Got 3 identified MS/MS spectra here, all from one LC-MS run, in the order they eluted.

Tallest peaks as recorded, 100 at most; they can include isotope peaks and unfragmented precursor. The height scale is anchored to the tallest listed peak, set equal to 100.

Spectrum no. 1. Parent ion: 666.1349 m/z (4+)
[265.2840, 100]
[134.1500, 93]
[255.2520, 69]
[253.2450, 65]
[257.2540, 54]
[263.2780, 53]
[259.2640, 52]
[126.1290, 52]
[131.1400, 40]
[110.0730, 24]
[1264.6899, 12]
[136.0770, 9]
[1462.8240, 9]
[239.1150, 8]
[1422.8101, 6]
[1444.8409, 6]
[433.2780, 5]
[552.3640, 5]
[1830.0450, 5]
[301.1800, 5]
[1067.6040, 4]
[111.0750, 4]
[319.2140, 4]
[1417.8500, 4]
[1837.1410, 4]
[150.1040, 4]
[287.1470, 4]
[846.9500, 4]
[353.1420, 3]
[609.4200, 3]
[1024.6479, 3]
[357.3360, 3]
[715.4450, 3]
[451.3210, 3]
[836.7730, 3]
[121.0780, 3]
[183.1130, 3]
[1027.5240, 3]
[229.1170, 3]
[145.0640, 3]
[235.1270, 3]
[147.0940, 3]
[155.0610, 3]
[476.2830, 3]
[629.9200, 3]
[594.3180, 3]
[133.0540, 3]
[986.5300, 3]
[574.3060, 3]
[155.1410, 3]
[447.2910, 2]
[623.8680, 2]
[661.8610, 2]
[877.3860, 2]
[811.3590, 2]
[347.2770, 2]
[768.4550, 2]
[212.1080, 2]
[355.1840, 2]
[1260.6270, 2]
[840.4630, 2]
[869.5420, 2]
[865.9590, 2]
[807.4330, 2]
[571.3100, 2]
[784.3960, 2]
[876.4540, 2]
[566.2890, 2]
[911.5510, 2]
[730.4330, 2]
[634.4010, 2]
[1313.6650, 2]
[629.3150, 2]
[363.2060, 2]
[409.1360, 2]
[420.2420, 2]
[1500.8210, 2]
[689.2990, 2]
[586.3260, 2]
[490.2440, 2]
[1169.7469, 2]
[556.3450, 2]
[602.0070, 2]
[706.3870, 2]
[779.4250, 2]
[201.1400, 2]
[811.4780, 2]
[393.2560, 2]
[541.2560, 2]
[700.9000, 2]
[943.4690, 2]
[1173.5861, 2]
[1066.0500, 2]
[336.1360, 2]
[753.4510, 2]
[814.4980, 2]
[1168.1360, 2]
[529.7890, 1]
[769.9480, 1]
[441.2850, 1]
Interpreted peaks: H immonium = 110.0730, H immonium 13C = 111.0750, tag reporter = 126.1290, tag reporter = 131.1400, tag reporter = 134.1500, Y immonium = 136.0770, b2 = 433.2780, y1 = 451.3210, y2 = 552.3640, b7-H2O^2 = 623.8680, y3 = 715.4450, y4 = 814.4980, b9-H2O = 1444.8409, b9 = 1462.8240, y10 = 1830.0450
ID: [+304.2071]-AGVENGK[+304.2071]PTHFTVYTK[+304.2071] (prob. 0.90)
Formula: C103[13C]21H196N24[15N]6O33
Monoisotopic mass: 2660.5108 Da
Precursor mass error: -0.1 ppm
Intensity explained: 31%
Precursor neutral mass: 2660.510 Da

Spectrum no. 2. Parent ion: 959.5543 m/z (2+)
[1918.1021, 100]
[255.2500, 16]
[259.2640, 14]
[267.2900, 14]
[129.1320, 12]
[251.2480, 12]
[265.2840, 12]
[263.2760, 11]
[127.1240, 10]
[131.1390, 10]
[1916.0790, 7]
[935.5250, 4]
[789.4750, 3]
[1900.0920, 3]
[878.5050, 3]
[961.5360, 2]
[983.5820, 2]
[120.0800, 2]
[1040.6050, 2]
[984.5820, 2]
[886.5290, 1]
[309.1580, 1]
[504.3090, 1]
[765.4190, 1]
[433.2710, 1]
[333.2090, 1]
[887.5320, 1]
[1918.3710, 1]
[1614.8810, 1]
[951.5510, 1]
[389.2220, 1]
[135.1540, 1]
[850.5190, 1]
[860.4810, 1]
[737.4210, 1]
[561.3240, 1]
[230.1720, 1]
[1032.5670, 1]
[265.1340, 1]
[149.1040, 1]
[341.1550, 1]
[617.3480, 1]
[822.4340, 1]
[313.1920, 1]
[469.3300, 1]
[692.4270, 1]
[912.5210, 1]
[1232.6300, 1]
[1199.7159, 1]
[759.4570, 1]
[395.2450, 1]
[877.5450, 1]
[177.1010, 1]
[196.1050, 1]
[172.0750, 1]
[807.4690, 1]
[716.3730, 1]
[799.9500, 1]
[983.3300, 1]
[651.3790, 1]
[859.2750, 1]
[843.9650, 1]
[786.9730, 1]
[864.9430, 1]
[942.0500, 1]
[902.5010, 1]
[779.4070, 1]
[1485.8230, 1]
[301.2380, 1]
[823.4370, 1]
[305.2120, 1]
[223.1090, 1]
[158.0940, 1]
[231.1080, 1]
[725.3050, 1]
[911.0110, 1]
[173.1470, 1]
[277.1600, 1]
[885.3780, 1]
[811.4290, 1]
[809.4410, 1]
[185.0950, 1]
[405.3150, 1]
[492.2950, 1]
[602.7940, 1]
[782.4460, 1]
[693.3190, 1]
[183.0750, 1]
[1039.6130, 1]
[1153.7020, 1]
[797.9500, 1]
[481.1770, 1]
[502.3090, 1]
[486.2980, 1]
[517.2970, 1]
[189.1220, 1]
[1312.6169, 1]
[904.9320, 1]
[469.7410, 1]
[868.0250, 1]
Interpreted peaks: F immonium = 120.0800, tag reporter = 127.1240, tag reporter = 129.1320, tag reporter = 131.1390, tag reporter = 135.1540, cleaved tag = 305.2120, b1 = 433.2710, b2-H2O = 486.2980, y7^2 = 492.2950, b2 = 504.3090, y4 = 692.4270, a5 = 737.4210, b5 = 765.4190, y5 = 789.4750, b6 = 878.5050, y6 = 886.5290, y6 13C = 887.5320, b7 = 935.5250, y7 = 983.5820, y7 13C = 984.5820, y8 = 1040.6050, y13 = 1485.8230, prec = 1918.1021
ID: [+304.2071]-QAGGFLGPPPPSGK[+304.2071] (prob. 0.90)
Formula: C76[13C]14H142N18[15N]4O23
Monoisotopic mass: 1917.0969 Da
Precursor mass error: -1.5 ppm
Intensity explained: 59%
Precursor neutral mass: 1917.094 Da

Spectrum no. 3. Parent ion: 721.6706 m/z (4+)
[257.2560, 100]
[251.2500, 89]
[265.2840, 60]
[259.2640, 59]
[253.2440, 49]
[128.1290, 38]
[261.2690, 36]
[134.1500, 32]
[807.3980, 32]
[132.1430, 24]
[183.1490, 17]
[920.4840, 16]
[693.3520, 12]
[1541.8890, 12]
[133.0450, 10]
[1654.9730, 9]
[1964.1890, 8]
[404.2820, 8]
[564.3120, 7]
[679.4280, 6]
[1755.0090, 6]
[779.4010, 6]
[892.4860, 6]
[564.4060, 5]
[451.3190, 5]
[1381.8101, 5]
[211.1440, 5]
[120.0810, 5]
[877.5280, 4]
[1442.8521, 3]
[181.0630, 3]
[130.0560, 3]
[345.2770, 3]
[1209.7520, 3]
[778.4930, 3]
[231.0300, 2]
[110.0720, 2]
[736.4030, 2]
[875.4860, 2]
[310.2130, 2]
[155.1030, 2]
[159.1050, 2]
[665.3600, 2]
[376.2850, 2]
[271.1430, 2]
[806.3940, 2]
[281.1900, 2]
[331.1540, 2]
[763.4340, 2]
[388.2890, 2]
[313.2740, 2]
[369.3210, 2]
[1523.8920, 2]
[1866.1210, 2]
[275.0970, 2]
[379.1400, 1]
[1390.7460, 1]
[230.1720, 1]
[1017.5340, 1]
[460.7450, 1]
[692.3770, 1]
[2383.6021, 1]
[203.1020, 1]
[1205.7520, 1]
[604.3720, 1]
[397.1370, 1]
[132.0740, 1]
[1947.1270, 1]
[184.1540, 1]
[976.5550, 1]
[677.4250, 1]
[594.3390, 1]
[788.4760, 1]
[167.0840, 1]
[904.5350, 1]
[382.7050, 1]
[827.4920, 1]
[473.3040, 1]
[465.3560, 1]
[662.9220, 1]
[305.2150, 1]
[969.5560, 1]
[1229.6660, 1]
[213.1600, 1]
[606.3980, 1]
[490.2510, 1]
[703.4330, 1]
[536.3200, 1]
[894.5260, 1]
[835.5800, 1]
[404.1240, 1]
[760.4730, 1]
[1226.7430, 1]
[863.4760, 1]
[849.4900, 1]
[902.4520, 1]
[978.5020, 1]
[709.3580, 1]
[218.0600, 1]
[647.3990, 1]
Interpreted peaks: tag reporter = 128.1290, tag reporter = 132.1430, tag reporter = 134.1500, cleaved tag = 305.2150, internal PIV = 310.2130, a1 = 376.2850, internal C[+57.0215]EN = 404.1240, b1 = 404.2820, y1 = 451.3190, a2 = 536.3200, b2 = 564.3120, y2 = 564.4060, internal GNK[+304.2071] = 604.3720, internal K[+304.2071]VD = 647.3990, y6^2 = 662.9220, a3 = 665.3600, y3 = 679.4280, b3 = 693.3520, y4 = 778.4930, a4 = 779.4010, b4 = 807.3980, y10^2 = 877.5280, a5 = 892.4860, b5 = 920.4840, b6 = 1017.5340, y8-H2O = 1523.8920, y8 = 1541.8890, y9 = 1654.9730, y12-NH3 = 1947.1270, y12 = 1964.1890
ID: [+304.2071]-VC[+57.0215]ENIPIVLC[+57.0215]GNK[+304.2071]VDIK[+304.2071] (prob. 0.99)
Formula: C109[13C]21H222N26[15N]6O35S2
Monoisotopic mass: 2882.6543 Da
Precursor mass error: -0.4 ppm
Intensity explained: 32%
Precursor neutral mass: 2882.653 Da

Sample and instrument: Origin (species): Cricetulus griseus. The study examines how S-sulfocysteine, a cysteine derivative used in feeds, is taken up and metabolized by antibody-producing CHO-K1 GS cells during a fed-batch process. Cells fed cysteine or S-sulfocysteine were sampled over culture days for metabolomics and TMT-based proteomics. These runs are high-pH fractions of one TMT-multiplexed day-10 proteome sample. Sample details: run type: fraction series; strain: CHO-K1 GS; material: cells; extract: tryptic peptides, high pH reversed-phase fraction; fraction: fraction 4. Proteins were cut into peptides with trypsin. MS/MS acquired on timsTOF Pro.